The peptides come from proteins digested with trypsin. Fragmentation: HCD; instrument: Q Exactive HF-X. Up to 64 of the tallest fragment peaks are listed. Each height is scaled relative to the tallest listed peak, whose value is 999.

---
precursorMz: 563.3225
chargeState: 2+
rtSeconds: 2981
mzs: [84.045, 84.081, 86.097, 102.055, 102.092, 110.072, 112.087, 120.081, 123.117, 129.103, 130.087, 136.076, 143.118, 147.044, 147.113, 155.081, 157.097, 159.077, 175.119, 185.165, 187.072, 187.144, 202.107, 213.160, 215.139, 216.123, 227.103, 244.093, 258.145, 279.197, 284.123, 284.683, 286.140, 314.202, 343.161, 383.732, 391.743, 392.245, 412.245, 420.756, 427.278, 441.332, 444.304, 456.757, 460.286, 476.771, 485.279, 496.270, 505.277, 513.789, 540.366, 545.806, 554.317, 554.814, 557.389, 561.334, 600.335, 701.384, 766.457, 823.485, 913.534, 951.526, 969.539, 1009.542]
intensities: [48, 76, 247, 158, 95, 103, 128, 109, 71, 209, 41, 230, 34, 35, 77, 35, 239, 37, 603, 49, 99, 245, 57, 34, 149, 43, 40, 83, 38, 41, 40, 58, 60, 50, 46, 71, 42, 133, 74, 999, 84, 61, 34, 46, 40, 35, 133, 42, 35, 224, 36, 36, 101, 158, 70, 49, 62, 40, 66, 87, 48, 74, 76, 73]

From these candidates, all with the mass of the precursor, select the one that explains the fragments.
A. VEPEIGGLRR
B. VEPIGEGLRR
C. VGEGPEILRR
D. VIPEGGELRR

VGEGPEILRR, option C.

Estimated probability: 99%
Fragment assignments: 420.756 (y7++) | 175.119 (y1) | 86.097 (imm. L/I) | 157.097 (b2) | 513.789 (y9++) | 129.103 (a2) | 554.814 (p-NH3++) | 102.055 (imm. E) | 485.279 (y8++) | 392.245 (y6++) | 112.087 (imm. R-NH3) | 554.317 (p-H2O++) | 187.072 (int GE) | 823.485 (y7-NH3) | 427.278 (y3-NH3) | 244.093 (int GEG) | 969.539 (y8) | 951.526 (b9) | 412.245 (y7-NH3++) | 1009.542 (y9-NH3) | 383.732 (y6-NH3++) | 557.389 (y4) | 766.457 (y6-NH3) | 286.140 (b3) | 84.045 (imm. E-H2O) | 343.161 (b4) | 284.123 (int EGP) | 227.103 (int PE) | 258.145 (a3) | 159.077 (int GE-CO) | 540.366 (y4-NH3) | 155.081 (int GP) | 505.277 (y9-NH3++) | 444.304 (y3)